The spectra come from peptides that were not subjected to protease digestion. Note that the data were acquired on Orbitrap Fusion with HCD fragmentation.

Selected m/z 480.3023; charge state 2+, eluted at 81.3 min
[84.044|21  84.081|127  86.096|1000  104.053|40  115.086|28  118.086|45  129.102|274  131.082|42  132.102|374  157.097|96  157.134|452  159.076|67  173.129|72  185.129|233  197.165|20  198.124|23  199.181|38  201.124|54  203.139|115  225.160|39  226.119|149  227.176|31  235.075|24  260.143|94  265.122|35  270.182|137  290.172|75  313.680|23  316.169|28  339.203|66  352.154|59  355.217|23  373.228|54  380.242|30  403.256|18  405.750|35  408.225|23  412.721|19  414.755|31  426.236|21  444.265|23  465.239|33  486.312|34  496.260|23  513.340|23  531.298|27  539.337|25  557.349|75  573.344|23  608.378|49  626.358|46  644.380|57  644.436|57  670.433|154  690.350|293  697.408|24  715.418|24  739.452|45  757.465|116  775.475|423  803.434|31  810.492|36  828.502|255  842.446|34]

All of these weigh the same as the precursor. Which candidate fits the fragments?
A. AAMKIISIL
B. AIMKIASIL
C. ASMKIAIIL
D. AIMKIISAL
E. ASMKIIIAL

D, that is, AIMKIISAL. Matched b and y ions by option: 4 for A, 11 for B, 6 for C, 14 for D and 8 for E.

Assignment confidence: 99%
Annotation:
84.081  immonium K-NH3
86.096  immonium L/I
104.053  immonium M
131.082  internal SA-CO
132.102  y1
157.134  a2
159.076  internal SA
173.129  internal IS-CO
185.129  b2
199.181  internal II-CO
201.124  internal IS
203.139  y2
227.176  internal II
260.143  internal MK
290.172  y3
316.169  b3
373.228  internal IMK
403.256  y4
405.750  b8-H2O(2+)
414.755  b8(2+)
444.265  b4
486.312  internal IMKI
539.337  b5-H2O
557.349  b5
644.436  y6
670.433  b6
739.452  b7-H2O
757.465  b7
775.475  y7
810.492  b8-H2O
828.502  b8
Likely also present: GVLPQLSM(ox)V, 2+, precursor 480.27. Ions: y1 118.086, b2 157.097, y2 265.122, b3 270.182, y3 352.154, y4 465.239, b6 608.378, y6 690.350, y7 803.434, b8 842.446